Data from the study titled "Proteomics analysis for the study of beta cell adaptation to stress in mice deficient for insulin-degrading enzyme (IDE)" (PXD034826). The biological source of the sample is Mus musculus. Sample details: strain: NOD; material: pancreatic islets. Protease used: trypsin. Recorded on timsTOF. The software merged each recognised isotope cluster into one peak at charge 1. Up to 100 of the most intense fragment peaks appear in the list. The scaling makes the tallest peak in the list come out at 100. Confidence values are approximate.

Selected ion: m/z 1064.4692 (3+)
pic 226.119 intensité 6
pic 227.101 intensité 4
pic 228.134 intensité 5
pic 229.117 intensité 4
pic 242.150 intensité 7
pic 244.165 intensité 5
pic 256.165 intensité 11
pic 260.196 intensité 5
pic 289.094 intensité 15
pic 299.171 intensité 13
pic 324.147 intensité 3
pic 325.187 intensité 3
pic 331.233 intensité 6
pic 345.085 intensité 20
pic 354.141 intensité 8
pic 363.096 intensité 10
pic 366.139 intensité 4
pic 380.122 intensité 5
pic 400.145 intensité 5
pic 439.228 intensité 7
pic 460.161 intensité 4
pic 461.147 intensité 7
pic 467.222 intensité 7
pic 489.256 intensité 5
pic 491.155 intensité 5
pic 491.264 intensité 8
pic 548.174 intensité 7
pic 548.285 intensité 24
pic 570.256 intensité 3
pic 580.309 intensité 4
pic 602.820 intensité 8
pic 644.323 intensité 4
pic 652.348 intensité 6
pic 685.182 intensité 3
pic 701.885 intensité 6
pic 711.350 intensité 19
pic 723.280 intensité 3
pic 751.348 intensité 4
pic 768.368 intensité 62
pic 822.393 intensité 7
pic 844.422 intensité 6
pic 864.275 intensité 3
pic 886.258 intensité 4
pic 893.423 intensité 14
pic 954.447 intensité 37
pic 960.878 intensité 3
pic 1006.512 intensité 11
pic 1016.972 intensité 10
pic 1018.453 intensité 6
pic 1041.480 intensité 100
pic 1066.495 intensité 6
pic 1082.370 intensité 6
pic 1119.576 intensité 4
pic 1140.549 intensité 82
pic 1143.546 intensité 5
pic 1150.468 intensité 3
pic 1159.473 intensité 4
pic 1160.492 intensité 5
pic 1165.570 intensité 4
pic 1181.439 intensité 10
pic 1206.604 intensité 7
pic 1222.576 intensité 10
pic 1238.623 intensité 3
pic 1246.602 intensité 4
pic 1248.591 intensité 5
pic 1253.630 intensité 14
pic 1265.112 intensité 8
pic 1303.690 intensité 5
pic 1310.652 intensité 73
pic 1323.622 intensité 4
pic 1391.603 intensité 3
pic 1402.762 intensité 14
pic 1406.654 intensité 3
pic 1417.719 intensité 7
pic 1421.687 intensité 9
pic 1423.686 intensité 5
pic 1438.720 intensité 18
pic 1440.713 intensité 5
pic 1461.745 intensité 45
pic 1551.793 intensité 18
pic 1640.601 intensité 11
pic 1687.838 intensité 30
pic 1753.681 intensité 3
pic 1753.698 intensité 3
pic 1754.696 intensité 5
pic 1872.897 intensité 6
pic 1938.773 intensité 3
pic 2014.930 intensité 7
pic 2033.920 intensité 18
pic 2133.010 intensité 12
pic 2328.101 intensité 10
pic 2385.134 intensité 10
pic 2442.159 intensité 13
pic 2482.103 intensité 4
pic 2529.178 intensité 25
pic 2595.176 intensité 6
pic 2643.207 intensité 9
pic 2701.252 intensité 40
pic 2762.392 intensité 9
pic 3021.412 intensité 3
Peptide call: no confident match